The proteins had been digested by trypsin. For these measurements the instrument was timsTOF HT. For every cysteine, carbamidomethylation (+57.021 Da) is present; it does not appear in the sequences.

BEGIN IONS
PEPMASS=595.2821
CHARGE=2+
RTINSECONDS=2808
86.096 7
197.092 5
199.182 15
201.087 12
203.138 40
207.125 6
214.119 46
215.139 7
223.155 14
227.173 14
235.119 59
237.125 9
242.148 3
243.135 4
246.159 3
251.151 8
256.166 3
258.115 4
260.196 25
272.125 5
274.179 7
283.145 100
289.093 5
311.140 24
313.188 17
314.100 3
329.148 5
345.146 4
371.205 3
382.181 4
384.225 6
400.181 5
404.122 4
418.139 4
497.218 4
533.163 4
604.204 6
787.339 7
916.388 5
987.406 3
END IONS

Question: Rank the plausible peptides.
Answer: VNVADCGAEALA
Probability correct: 0.99

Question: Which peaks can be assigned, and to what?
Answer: 86.096 = L/I immonium, 197.092 = b(2)-NH3, 203.138 = y(2), 214.119 = b(2), 256.166 = y(3)-H2O, 272.125 = int AEA, 274.179 = y(3), 313.188 = b(3), 329.148 = int GAEA, 384.225 = b(4), 400.181 = int NVAD, 404.122 = int ADCG, 418.139 = int CGAE, 787.339 = b(8), 916.388 = b(9), 987.406 = b(10)

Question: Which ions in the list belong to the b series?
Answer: b2, b3, b4, b8, b9 and b10.

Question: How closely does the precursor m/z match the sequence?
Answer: Against the calculated m/z of 595.2795, the error is +4.3 ppm.

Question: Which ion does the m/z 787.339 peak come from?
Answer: Assignment for m/z 787.339: b(8), i.e. the first 8 residues (VNVADCGA), charge 1+.

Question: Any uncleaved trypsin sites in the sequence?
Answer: Zero.